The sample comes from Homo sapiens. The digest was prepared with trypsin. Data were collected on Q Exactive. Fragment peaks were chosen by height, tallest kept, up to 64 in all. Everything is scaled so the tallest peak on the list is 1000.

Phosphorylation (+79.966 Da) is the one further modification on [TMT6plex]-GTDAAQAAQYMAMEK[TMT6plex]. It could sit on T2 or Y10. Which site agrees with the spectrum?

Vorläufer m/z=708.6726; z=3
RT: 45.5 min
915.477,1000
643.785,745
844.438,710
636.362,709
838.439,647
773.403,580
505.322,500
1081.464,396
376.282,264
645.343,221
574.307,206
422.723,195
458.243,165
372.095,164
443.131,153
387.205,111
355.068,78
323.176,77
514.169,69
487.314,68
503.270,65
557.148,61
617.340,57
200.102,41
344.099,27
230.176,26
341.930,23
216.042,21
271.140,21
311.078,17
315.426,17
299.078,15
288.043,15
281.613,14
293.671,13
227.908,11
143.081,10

It sits on Y10: [TMT6plex]-GTDAAQAAQY[Phospho]MAMEK[TMT6plex]. What is seen for b6+ at 773.403, b7+ at 844.438 and b8+ at 915.477 fits Y10 and does not fit T2.

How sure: 99%
Interpreted peaks: b8+ (915.48); b7+ (844.44); y3+ (636.36); y5+ (838.44); b6+ (773.40); y2+ (505.32); y6+ (1081.46); y1+ (376.28); b5+ (645.34); b4+ (574.31); int QY[Phospho] (372.10); int AQY[Phospho] (443.13); int AAQY[Phospho] (514.17); y2-H2O+ (487.31); b3+ (503.27); int AQ (200.10); Y(ph) immonium (216.04); int AAQ (271.14); int AA (143.08)